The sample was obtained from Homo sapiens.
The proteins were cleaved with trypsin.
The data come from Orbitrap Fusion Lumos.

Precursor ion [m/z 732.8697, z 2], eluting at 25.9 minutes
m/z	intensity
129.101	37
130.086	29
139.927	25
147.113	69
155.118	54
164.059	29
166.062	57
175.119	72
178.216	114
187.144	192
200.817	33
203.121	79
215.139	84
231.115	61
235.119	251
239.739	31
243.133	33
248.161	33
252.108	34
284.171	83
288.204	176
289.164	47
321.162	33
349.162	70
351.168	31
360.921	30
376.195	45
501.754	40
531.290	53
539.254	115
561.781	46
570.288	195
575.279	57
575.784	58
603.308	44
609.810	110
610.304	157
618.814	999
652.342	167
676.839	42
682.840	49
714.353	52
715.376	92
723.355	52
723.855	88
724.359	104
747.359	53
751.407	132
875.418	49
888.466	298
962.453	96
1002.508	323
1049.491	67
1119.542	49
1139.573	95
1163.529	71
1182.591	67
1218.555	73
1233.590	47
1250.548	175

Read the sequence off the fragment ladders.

At charge 2+, a precursor m/z of 732.8697 gives a neutral mass of 1463.725 Da.

In the y series, reading runs from the C-terminus and begins at water plus a proton (19.018):
y1 175.119: +156.101 = R
y2 289.164: +114.045 = N
y3 376.195: +87.031 = S
y4 539.254: +163.059 = Y
y5 652.342: +113.088 = L/I
y6 751.407: +99.065 = V
y7 888.466: +137.059 = H
y8 1002.508: +114.042 = N
y9 1139.573: +137.065 = H
Remainder from the last y ion to MH+: 325.16 = a gap of unknown composition

That gives (325.16 Da)HNHVLYSNR; these steps do not settle the rest. Mass does not tell L from I, so L stands for either.

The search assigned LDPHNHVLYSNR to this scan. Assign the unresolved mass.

LDP weighs 325.164, for the gap of 325.16.
Calculated mass 1463.727 Da; observed 1463.725 Da.

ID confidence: very high
Ions assigned:
m/z 175.119: y_1
m/z 235.119: int. PH
m/z 252.108: int. HN
m/z 289.164: y_2
m/z 349.162: b_6-17^2
m/z 376.195: y_3
m/z 501.754: y_8^2
m/z 539.254: y_4
m/z 561.781: y_9-17^2
m/z 570.288: y_9^2
m/z 609.810: y_10-18^2
m/z 610.304: y_10-17^2
m/z 618.814: y_10^2
m/z 652.342: y_5
m/z 723.855: prec-18^2
m/z 724.359: prec-17^2
m/z 751.407: y_6
m/z 888.466: y_7
m/z 1002.508: y_8
m/z 1139.573: y_9